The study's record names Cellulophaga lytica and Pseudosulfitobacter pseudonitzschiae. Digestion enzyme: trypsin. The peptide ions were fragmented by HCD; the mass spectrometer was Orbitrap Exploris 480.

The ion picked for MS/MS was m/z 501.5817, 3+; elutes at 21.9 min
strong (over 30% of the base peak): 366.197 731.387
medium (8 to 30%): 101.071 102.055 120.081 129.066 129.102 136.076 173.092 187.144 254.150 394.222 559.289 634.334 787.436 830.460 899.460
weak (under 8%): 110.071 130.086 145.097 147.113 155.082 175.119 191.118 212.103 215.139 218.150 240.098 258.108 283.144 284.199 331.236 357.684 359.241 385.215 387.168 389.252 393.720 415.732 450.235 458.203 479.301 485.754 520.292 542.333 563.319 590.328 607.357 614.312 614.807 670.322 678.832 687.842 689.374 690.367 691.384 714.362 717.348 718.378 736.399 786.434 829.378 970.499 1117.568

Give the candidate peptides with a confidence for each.
GAEQFAYEQGFKK (confidence 99%)

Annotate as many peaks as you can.
  101.07 a2
  102.06 immonium E
  120.08 immonium F
  129.07 b2
  129.10 y1-H2O
  130.09 y1-NH3
  136.08 immonium Y
  147.11 y1
  240.10 b3-H2O
  258.11 b3
  450.24 y7^2+
  479.30 y4
  485.75 y8^2+
  559.29 y9^2+
  590.33 y5-NH3
  607.36 y5
  614.31 y10-H2O^2+
  614.81 y10-NH3^2+
  678.83 y11-H2O^2+
  687.84 y11^2+
  736.40 y6
  899.46 y7
  970.50 y8
  1117.57 y9
Probable second peptide in the scan: ATVPNMTIR, 2+, precursor 501.77. Ions: b2 173.09, y1 175.12, y3 389.25, y4 520.29, y5 634.33, y6 731.39, y7 830.46